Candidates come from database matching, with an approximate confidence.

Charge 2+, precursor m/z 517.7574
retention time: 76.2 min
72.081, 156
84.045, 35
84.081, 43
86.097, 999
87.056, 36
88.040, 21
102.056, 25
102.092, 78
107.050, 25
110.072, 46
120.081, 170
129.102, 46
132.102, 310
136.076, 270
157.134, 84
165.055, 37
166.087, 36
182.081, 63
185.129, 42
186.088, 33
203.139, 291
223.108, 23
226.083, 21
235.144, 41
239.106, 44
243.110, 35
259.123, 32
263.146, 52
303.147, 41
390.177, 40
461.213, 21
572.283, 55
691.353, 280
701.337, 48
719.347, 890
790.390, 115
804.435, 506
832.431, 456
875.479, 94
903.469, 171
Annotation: 166.087 y1; 303.147 y2; 243.110 b2; 390.177 b3; 461.213 b4; 226.083 b2-NH3; 87.056 a1; 84.045 Imm-Q-NH3; 86.097 Imm-L/I; 110.072 Imm-H; 120.081 Imm-F
Best match: NQFALASHF
Confidence in the match: 0.99
Mods: none; Molecular formula: C48H67N13O13; Calculated mass: 1033.4981 Da; Precursor error: +2.0 ppm; Explained intensity: 26%; Cleavages seen: 5 of 8; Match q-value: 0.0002; Source protein: Ethanolamine kinase 1 (ETNK1, Q9HBU6); Protein positions: 400-408; Stretches of unproven order: N1-Q2, L5-S7

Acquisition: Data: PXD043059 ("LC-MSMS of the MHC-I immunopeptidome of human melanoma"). Sample source (organism): Homo sapiens. Experimental condition: extract: MHC class I immunoprecipitated peptides. Note that the peptides were measured with no protease digestion. The measurements were made on orbitrap.